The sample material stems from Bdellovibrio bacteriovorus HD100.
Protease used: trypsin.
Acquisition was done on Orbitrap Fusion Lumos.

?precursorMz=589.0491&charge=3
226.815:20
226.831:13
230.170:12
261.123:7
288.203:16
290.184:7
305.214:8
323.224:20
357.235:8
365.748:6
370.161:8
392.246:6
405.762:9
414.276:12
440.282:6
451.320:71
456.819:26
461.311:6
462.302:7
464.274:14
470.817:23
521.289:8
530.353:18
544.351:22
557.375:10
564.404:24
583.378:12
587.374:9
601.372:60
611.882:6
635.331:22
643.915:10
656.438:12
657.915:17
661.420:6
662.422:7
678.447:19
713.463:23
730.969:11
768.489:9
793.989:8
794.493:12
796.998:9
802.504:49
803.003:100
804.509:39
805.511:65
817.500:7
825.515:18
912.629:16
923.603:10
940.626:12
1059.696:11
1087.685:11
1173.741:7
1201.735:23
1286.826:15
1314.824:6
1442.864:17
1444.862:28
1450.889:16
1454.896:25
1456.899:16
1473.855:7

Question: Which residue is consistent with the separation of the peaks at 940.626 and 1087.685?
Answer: Taking the difference yields 147.059, in agreement with phenylalanine (F), residue mass 147.068.

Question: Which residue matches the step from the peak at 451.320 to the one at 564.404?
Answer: A difference of 113.084 is observed; it matches leucine or isoleucine (L/I), residue mass 113.084.

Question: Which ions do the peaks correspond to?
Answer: 305.214 (intact tag) | 357.235 (b4-NH3++) | 365.748 (b4++) | 405.762 (b5-NH3++) | 414.276 (b5++) | 451.320 (y1+) | 461.311 (b1+) | 462.302 (b6-NH3++) | 470.817 (b6++) | 544.351 (b7++) | 557.375 (b2-NH3+) | 564.404 (y2+) | 583.378 (prec-NH3+++) | 601.372 (b8++) | 656.438 (b3-NH3+) | 657.915 (b9++) | 661.420 (y3-NH3+) | 678.447 (y3+) | 713.463 (b4-NH3+) | 825.515 (y4+) | 912.629 (a6+) | 923.603 (b6-NH3+) | 940.626 (b6+) | 1059.696 (a7+) | 1087.685 (b7+) | 1173.741 (a8+) | 1201.735 (b8+) | 1286.826 (a9+) | 1314.824 (b9+)

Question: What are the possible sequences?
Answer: (+304.21)-RIVGPLFNIK(+304.21)
Match probability: 0.99

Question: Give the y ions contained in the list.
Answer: y1, y2, y3 and y4.